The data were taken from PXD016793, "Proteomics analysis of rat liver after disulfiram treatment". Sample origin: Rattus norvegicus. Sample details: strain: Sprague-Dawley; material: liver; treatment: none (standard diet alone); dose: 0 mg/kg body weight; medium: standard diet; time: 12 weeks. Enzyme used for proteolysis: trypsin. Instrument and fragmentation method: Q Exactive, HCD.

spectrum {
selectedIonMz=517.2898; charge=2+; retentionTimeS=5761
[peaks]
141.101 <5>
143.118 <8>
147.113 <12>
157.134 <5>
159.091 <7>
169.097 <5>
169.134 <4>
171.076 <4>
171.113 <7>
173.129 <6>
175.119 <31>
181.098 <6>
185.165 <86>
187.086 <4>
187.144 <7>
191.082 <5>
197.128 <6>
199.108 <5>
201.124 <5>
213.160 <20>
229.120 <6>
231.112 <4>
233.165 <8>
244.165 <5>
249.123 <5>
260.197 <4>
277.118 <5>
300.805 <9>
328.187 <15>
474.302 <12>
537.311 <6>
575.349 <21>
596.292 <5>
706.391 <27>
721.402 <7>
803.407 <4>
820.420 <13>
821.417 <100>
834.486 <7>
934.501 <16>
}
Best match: VLDMTSVIR
Posterior probability: 99%
Modifications: none
Elemental formula: C44H80N12O14S
Theoretical neutral mass: 1032.5638 Da
Error: +1.2 ppm
Matched intensity: 66%
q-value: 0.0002
Precursor neutral mass: 1032.565 Da
Order taken from the database: S6-I8
What each peak is:
175.12: y1
185.17: a2
201.12: int(LD-28)
213.16: b2
229.12: int(LD)
328.19: b3
474.30: y4
575.35: y5
706.39: y6
803.41: y7-18
821.42: y7
934.50: y8